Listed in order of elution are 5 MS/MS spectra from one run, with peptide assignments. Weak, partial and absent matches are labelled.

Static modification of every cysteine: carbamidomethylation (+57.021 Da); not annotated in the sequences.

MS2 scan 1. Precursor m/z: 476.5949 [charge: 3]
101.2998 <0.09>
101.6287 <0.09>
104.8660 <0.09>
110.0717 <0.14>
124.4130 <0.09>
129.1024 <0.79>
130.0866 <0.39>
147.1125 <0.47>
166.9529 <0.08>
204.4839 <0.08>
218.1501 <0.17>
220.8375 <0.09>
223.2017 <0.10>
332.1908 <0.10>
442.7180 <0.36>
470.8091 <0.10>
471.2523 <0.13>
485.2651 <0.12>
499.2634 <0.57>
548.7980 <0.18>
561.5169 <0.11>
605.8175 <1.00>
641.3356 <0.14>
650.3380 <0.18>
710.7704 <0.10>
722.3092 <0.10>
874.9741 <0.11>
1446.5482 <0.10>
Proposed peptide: RREEGQQLVNAK [0.90]
Fragment matches: y1 +K at 147.11, y2 +A at 218.15, y3 +N at 332.19, b7++ at 442.72, b8++ +L at 499.26, b9++ +V at 548.80, b10++ +N at 605.82, b11++ +A at 641.34, y1-H2O at 129.10, y1-NH3 at 130.09

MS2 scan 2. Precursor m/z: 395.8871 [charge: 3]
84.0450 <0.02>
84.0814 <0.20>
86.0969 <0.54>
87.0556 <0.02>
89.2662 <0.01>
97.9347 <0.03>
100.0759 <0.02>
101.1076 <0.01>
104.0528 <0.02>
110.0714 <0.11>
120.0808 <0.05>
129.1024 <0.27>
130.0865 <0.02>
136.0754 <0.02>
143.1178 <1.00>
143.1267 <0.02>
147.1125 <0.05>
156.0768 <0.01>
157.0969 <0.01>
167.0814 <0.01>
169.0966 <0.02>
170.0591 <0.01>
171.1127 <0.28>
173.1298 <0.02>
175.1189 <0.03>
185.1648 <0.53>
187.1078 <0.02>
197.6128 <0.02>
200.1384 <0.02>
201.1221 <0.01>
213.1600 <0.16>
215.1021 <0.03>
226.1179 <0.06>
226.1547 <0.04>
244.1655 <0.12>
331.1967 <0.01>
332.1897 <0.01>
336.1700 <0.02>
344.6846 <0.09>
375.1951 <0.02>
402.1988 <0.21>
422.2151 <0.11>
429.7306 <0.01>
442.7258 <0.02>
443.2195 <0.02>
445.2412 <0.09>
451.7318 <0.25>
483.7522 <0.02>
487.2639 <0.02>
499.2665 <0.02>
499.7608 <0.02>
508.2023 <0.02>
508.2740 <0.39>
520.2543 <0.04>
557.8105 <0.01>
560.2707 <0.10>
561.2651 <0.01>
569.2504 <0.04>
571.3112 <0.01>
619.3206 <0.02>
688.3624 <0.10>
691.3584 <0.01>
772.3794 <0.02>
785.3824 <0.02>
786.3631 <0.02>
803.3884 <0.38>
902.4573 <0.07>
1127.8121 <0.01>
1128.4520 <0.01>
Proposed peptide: AVLVDKDNSPK [0.99]
Fragment matches: y1 +K at 147.11, y2 +P at 244.17, y3 +S at 331.20, y4 +N at 445.24, y5 +D at 560.27, y6 +K at 688.36, y6++ at 344.68, y7 +D at 803.39, y7++ at 402.20, y8 +V at 902.46, y8++ at 451.73, y9++ +L at 508.27, y10++ +V at 557.81, b2 +AV at 171.11, y1-H2O at 129.10, y1-NH3 at 130.09, y2-H2O at 226.15, y3-H2O++ at 157.10, y6-NH3++ at 336.17, y7-H2O at 785.38, y7-NH3 at 786.36, y8-H2O++ at 442.73, y8-NH3++ at 443.22, y9-H2O++ at 499.27, y9-NH3++ at 499.76, a2 at 143.12, int(VL-CO) at 185.16, int(VD-CO) at 187.11, int(VL) at 213.16, int(VD) at 215.10, imm. K-NH3 at 84.08, imm. L/I at 86.10, imm. N at 87.06, imm. K at 101.11

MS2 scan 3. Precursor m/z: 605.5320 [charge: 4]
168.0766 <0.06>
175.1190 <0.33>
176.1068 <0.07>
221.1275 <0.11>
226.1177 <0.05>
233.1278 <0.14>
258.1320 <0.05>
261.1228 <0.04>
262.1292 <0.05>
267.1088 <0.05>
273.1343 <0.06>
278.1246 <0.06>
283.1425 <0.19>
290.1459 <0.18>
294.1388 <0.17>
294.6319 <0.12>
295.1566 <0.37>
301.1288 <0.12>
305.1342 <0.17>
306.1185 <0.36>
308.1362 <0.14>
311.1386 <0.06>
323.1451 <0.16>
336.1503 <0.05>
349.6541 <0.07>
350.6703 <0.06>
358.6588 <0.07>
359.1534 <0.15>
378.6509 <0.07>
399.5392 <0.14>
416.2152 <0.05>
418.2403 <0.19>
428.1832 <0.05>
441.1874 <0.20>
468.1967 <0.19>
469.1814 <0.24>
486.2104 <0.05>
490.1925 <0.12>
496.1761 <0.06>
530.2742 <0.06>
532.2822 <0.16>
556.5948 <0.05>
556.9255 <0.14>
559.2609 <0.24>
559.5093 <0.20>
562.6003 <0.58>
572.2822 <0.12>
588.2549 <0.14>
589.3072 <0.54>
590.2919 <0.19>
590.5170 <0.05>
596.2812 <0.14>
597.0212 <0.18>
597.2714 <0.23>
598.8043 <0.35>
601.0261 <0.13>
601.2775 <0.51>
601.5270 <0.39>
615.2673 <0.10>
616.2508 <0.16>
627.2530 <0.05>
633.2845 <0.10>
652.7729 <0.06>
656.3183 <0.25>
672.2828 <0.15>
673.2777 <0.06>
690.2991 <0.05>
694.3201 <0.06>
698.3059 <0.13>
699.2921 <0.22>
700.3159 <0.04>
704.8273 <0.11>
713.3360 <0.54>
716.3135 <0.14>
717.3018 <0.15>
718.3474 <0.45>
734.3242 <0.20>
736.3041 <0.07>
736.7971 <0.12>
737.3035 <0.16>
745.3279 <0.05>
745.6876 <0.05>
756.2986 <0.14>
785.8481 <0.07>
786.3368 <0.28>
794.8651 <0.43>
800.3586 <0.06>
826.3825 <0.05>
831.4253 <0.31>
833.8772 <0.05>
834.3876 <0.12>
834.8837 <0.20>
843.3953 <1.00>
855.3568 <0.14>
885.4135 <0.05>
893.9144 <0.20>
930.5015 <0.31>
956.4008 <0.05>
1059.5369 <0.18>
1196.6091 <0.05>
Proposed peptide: QGHYFTPYNDHEVLEGNKDR [0.99]
Fragment matches: y1 +R at 175.12, y2 +D at 290.15, y3 +K at 418.24, y4 +N at 532.28, y5 +G at 589.31, y5++ at 295.16, y6 +E at 718.35, y7 +L at 831.43, y7++ at 416.22, y8 +V at 930.50, y9 +E at 1059.54, y9++ at 530.27, y10 +H at 1196.61, y10++ at 598.80, y10+++ at 399.54, y11++ +D at 656.32, y12++ +N at 713.34, y13++ +Y at 794.87, y14++ +P at 843.40, y14+++ at 562.60, y15++ +T at 893.91, y15+++ at 596.28, y18++++ +HYF at 559.26, b3 +QGH at 323.15, b4 +Y at 486.21, b5 +F at 633.28, b6 +T at 734.32, y4-NH3++ at 258.13, y5-NH3 at 572.28, y6-H2O++ at 350.67, y10-NH3++ at 590.29, y12-NH3++ at 704.83, y14-H2O++ at 834.39, y14-NH3++ at 834.88, y15-NH3++ at 885.41, b2-H2O at 168.08, b3-H2O at 305.13, b3-NH3 at 306.12, b4-H2O at 468.20, b4-NH3 at 469.18, b5-H2O at 615.27, b5-NH3 at 616.25, b5-H2O++ at 308.14, b6-H2O at 716.31, b6-NH3 at 717.30, b6-H2O++ at 358.66, b6-NH3++ at 359.15, b11-NH3++ at 672.28, b12-H2O++ at 736.30, b12-NH3++ at 736.80, b13-H2O++ at 785.85, b13-NH3++ at 786.34, precursor-H2O++++ at 601.03, precursor-NH3++++ at 601.28, int(PY-CO) at 233.13, int(PY) at 261.12, int(HE) at 267.11, int(HY-CO) at 273.13, int(YF-CO) at 283.14, int(HY) at 301.13, int(YF) at 311.14, int(PYND) at 490.19, int(NDHE) at 496.18, int(PYNDH) at 627.25, int(PYNDHE) at 756.30, y18++++ iso1 at 559.51, precursor-NH3++++ iso1 at 601.53, b12-NH3++ iso1 at 737.30

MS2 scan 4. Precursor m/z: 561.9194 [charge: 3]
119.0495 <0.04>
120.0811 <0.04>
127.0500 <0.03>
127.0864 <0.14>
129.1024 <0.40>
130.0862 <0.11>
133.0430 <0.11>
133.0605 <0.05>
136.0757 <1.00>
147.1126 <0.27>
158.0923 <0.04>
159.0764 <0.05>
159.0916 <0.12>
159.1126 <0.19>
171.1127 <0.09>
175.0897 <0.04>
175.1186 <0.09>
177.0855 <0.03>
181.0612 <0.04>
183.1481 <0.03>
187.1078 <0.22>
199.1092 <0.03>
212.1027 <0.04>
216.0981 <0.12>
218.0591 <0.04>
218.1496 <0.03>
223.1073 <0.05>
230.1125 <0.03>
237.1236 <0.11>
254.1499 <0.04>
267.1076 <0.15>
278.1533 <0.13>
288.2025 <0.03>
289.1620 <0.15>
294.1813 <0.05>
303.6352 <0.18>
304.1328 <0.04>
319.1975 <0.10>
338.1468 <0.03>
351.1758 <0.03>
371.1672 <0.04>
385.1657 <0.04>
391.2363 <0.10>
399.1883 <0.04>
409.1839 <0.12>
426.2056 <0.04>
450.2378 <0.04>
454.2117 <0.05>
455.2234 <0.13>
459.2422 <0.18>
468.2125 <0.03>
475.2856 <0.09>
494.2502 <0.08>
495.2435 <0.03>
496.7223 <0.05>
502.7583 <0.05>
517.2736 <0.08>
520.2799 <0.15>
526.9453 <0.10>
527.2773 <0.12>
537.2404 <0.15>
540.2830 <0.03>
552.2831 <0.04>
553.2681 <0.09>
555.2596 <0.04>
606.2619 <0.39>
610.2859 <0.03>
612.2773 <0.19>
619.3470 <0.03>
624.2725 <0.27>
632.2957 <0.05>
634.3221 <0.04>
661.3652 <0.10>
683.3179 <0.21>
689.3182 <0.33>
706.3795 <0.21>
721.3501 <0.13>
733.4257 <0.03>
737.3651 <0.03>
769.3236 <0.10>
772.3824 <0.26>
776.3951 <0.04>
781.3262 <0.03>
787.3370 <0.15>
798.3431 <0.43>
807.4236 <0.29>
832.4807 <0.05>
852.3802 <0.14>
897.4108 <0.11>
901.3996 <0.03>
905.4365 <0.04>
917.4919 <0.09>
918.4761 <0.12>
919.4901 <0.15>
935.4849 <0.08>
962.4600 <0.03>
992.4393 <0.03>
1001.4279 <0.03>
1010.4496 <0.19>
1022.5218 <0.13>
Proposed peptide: HEAAQSYVDAGTCFK [0.99]
Fragment matches: y1 +K at 147.11, y2 +F at 294.18, y3 +C at 454.21, y4 +T at 555.26, y5 +G at 612.28, y6 +A at 683.32, y7 +D at 798.34, y8 +V at 897.41, b2 +HE at 267.11, b3 +A at 338.15, b4 +A at 409.18, b5 +Q at 537.24, b6 +S at 624.27, b7 +Y at 787.34, b9 +VD at 1001.43, b14++ at 769.32, y1-H2O at 129.10, y1-NH3 at 130.09, y7-NH3 at 781.33, b6-H2O at 606.26, b6-H2O++ at 303.64, b7-H2O++ at 385.17, int(AGT-H2O) at 212.10, int(AGT) at 230.11, imm. F at 120.08, imm. C(cam) at 133.04, imm. Y at 136.08

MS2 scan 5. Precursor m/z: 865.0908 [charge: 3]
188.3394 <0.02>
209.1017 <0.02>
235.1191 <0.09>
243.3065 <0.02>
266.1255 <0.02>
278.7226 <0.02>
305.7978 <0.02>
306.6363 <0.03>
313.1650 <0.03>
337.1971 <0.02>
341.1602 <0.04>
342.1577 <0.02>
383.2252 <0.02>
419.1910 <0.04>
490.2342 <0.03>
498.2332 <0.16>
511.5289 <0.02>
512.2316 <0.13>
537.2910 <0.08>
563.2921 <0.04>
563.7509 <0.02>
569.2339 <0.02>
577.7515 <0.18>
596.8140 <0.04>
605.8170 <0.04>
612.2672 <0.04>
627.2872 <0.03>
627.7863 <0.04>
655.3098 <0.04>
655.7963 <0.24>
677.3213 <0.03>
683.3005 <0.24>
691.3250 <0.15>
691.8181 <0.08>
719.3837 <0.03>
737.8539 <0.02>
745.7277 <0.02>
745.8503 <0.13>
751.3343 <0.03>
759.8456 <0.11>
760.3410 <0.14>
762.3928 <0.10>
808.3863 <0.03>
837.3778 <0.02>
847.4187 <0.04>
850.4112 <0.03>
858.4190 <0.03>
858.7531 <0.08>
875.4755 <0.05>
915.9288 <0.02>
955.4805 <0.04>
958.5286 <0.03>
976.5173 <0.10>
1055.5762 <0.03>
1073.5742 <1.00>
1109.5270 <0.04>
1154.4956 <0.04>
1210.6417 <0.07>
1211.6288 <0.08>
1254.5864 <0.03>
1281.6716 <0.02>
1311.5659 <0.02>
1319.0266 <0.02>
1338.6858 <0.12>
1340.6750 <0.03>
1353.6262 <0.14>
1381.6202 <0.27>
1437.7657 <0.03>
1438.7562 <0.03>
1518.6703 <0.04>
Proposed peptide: RCGTHAPGWMVGAHPTVAQGM(ox)VTR [0.50] or RCGTHAPGWMVGAHP(ox)TVAQGMVTR [0.40]
Same sequence; the site is what is uncertain.
Fragment matches for the first candidate: y13 at 1340.68, b5 at 612.27, b5++ at 306.64, b6 +A at 683.30, b6++ at 342.16, b8 +PG at 837.38, b8++ at 419.19, b9++ +W at 512.23, b10 +M at 1154.50, b10++ at 577.75, b11++ +V at 627.29, b12++ +G at 655.80, b13 +A at 1381.62, b14 +H at 1518.67, b14++ at 759.85, b10-NH3++ at 569.23, b14-NH3++ at 751.33, a6 at 655.31, a13 at 1353.63, int(GAH) at 266.13, int(PGW) at 341.16, b11++ iso1 at 627.79, b14++ iso1 at 760.34

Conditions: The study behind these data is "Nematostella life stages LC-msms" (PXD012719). Source species: Nematostella vectensis. Digested with trypsin. Instrument used: Q Exactive. Fragmentation used: HCD.